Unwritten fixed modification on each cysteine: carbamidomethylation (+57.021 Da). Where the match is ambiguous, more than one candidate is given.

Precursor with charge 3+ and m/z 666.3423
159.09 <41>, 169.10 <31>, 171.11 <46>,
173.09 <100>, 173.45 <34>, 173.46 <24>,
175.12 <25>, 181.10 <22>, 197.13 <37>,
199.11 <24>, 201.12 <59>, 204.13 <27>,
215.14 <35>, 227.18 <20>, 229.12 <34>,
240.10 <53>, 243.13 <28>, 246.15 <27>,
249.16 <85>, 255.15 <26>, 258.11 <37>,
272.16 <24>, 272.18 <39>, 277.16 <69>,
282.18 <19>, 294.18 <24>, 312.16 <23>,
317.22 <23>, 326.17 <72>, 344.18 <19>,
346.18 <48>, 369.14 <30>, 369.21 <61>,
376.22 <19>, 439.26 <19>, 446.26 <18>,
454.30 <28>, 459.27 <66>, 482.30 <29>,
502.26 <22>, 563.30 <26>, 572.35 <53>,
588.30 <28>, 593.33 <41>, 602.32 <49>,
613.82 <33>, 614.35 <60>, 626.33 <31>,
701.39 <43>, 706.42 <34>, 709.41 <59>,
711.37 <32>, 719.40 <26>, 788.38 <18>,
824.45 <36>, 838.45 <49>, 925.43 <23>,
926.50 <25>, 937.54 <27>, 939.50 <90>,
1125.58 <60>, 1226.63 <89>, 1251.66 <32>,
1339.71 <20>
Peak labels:
175.12  y1
346.18  y3
459.27  y4
572.35  y5
709.41  y6
838.45  y7
939.50  y8
1125.58  y9
563.30  y9++
1226.63  y10
613.82  y10++
1339.71  y11
173.09  b2
272.16  b3
326.17  int(EIT-H2O)
344.18  int(EIT)
502.26  int(ITWT)
159.09  imm W
Top candidate: TAVEQEITWTEHIIGNR
P(correct): 99%
Modified residues: none
Theoretical neutral mass: 1996.0014 Da
Explained intensity: 37%
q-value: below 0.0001
From protein: Ribonucleoside-diphosphate reductase subunit beta (nrdB, D5RET1)
Position in protein: 255-271
Taxon: Fusobacterium nucleatum
Another precursor seems to contribute: GLNNDLLFELGK (2+, m/z 666.87): b2 171.11, y2 204.13, y3 317.22, y4 446.26, y5 593.33, y6 706.42

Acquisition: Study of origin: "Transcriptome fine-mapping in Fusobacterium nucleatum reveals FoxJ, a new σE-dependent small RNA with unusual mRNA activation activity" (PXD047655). The sample was obtained from Fusobacterium nucleatum subsp. nucleatum ATCC 23726. Sample conditions: strain: ATCC 23726; material: cells; genome: NZ_CP028109.1. Proteolysis was carried out with trypsin. The peptide ions were fragmented by HCD; the mass spectrometer was Orbitrap Fusion.